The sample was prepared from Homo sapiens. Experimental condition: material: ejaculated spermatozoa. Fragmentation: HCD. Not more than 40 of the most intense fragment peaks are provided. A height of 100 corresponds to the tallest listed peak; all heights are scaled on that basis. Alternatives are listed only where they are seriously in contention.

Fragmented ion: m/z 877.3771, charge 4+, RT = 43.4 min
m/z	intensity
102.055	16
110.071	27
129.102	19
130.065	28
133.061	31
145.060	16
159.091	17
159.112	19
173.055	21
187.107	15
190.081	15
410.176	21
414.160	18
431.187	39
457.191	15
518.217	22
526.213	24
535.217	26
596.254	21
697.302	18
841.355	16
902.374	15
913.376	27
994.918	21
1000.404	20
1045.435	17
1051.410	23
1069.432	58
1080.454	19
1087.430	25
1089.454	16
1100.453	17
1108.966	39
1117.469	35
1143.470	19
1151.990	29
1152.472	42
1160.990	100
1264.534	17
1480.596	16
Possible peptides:
  GSAGHWTSESSVSGSTGQWHSESGSFRPDSPGSGN [0.99]
PTMs: none | Calculated mass: 3505.4791 Da | Mass error: +0.0 ppm | Intensity explained: 85% | Bond coverage: 18 of 34 | Protein: Fibrinogen alpha chain (FGA, P02671) | Location: 368-402 | Organism: Homo sapiens | Order not fixed by the main ion series: G1-S2, A3-H5, S8-E9, G14-S15, G17-Q18, W19-H20, S21-E22, S23-D29, P31-S33
Assignments: 133.061 y1+, 190.081 y2+, 431.187 y5+, 518.217 y6+, 1264.534 y13+, 1480.596 y15+, 902.374 y17++, 994.918 y19++, 1045.435 y20++, 1117.469 y22++, 1160.990 y23++, 841.355 y33++++, 145.060 b2+, 410.176 b5+, 596.254 b6+, 697.302 b7+, 913.376 b9+, 457.191 b9++, 1000.404 b10+, 1087.430 b11+, 173.055 y2-NH3+, 414.160 y5-NH3+, 1080.454 y21-NH3++, 1108.966 y22-NH3++, 1151.990 y23-H2O++, 1152.472 y23-NH3++, 1069.432 b11-H2O+, 535.217 b11-H2O++, 159.112 int. SV-CO, 187.107 int. SV, 102.055 E immonium, 110.071 H immonium, 159.091 W immonium